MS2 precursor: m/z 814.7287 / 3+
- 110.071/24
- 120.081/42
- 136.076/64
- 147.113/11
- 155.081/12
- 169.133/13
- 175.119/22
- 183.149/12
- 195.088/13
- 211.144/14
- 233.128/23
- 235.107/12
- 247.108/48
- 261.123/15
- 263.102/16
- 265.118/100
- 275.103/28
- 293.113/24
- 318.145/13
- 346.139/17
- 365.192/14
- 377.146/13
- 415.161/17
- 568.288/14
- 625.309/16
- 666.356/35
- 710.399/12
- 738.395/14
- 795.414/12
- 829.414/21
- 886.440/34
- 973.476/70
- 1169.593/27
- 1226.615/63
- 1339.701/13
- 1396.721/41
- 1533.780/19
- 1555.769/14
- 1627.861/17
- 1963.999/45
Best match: EYADPYLGHGIGPVSGYGTAVYR - near certain
PTMs: none
Molecular formula: C112H160N28O34
Matched intensity: 74%
Cleavages seen: 12 of 22
Measured neutral mass: 2441.164 Da
Annotated peaks: 175.12 y1, 666.36 y6, 829.41 y7, 886.44 y8, 973.48 y9, 1169.59 y11, 1226.62 y12, 1339.70 y13, 1396.72 y14, 1533.78 y15, 1964.00 y19, 293.11 b2, 275.10 b2-H2O, 346.14 b3-H2O, 265.12 a2, 155.08 internal GP, 195.09 internal GH, 233.13 internal PY-CO, 235.11 internal YA, 261.12 internal PY, 365.19 internal LGHG, 568.29 internal PYLGH, 625.31 internal PYLGHG, 110.07 imm. H, 136.08 imm. Y

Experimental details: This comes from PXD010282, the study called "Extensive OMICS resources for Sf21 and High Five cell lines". The study's record names Spodoptera frugiperda and Trichoplusia ni. Sample conditions: strain: Sf21; material: cells; extract: tryptic peptides, high pH reversed-phase prefractionated; method: MaxQuant Andromeda peak list, HCD FTMS. Peptides were produced with trypsin as the protease. Processing: isotope clusters collapsed and converted to charge 1; other peaks left as measured.